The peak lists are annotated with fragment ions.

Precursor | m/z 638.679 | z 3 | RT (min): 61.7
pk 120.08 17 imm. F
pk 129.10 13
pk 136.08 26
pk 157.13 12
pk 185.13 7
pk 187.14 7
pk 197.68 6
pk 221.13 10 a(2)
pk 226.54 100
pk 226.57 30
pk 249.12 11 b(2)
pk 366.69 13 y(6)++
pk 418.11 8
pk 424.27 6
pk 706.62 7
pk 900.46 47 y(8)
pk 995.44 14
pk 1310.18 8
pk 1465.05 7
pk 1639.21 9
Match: TFASPALAAAIPAPPEHPR
Est. probability: 0.60
Not ruled out: none close
Measured neutral mass: 1913.015 Da

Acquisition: The analysed material came from Fomitopsis pinicola. Enzyme: trypsin. The spectra were recorded on Orbitrap Exploris 480.